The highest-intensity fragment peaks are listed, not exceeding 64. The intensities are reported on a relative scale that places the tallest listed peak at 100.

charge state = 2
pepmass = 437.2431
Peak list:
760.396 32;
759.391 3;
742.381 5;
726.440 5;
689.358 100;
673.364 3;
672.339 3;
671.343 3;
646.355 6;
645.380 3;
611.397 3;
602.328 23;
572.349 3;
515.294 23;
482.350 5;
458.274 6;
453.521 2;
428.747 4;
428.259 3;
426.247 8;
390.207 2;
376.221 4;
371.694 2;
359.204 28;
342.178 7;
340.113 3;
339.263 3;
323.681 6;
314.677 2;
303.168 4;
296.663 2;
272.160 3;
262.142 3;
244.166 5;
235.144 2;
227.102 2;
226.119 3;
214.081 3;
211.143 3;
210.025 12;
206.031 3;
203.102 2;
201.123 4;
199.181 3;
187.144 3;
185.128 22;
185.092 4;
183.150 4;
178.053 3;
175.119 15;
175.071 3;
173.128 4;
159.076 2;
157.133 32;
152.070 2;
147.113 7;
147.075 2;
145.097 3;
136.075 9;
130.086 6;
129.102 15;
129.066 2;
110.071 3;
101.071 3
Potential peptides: {"LASSPKDR": 0.95}
Modifications: none | Formula: C36H64N12O13 | Calculated mass: 872.4716 Da | Matched intensity: 56% | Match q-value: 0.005 | From protein: Ribosome-binding protein 1 (Rrbp1, Q99PL5) | Position in protein: 132-139 | Taxon: Mus musculus | Observed mass: 872.472 Da | Stretches of unproven order: P5-D7
Peak assignments: {"147.075": "internal SS-28", "157.133": "a2", "159.076": "internal AS", "175.071": "internal SS", "175.119": "y1", "185.092": "internal SP", "185.128": "b2", "244.166": "a3", "272.160": "b3", "371.694": "y7-18^2+", "515.294": "y4", "602.328": "y5", "671.343": "y6-18", "672.339": "y6-17", "689.358": "y6", "742.381": "y7-18", "760.396": "y7"}

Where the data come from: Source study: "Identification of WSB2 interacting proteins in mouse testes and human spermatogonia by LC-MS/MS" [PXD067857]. Species listed for the study: Homo sapiens and Mus musculus. Recorded for this sample: material: spermatogonia cell line lysate; treatment: anti-WSB2 pull-down. The sample was digested using trypsin. The peptides were measured on Orbitrap Fusion Lumos. Multiply charged fragments may be listed at their singly charged m/z, since the data were charge-deconvoluted.